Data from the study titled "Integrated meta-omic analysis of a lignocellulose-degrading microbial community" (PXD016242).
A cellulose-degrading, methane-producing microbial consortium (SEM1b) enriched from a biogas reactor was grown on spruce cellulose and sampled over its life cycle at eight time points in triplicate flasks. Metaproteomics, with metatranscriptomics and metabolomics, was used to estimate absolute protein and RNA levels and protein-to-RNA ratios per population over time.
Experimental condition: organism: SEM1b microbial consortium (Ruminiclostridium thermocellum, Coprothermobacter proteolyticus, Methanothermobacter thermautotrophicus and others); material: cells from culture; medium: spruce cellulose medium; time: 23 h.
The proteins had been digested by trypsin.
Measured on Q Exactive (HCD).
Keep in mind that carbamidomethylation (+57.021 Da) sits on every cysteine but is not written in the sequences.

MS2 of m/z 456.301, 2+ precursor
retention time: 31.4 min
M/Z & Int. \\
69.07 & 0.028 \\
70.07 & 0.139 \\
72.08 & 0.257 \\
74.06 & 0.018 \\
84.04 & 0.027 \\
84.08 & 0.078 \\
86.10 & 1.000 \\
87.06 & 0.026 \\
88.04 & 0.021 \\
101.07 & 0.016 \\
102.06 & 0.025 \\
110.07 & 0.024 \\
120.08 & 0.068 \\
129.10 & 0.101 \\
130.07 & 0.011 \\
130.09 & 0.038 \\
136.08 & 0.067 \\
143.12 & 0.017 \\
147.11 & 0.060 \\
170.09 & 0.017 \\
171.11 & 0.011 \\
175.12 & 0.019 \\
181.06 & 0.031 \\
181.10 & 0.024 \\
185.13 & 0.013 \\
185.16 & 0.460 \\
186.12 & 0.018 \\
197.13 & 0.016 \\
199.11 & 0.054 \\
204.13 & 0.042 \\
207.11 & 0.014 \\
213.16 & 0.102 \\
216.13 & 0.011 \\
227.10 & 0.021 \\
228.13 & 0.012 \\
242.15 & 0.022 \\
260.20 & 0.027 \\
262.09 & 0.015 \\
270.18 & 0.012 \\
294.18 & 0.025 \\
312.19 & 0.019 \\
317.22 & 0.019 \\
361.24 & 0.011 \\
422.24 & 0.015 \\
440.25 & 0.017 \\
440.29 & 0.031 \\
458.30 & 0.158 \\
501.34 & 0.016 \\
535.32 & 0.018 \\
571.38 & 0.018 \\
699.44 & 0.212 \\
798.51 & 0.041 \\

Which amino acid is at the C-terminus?
K, lysine.

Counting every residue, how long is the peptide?
9 residues.

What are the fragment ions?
{"86.10": "imm L/I", "185.16": "a2", "72.08": "imm V", "699.44": "y7", "458.30": "y4", "70.07": "imm P", "213.16": "b2", "129.10": "y1-H2O", "84.08": "imm K-NH3", "147.11": "y1", "199.11": "int. PT", "798.51": "y8", "130.09": "y1-NH3", "440.29": "y4-H2O", "260.20": "y2", "294.18": "int. LPT-H2O", "181.10": "int. PT-H2O", "242.15": "int. GAL", "312.19": "int. LPT", "571.38": "y5", "74.06": "imm T", "185.13": "int. AL", "270.18": "b3", "228.13": "int. VGA", "361.24": "y3", "171.11": "int. PT-CO"}

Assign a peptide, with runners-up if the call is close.
IVGALPTIK (99%)

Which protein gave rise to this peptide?
Phosphoglycerate kinase (pgk, A3DBQ0, Acetivibrio thermocellus), residues 41 to 49.

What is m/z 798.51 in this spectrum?
m/z 798.51 corresponds to y8, i.e. the last 8 residues (VGALPTIK), charge 1+.

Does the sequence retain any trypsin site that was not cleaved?
The peptide contains none.

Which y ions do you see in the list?
y1, y2, y3, y4, y5, y7 and y8.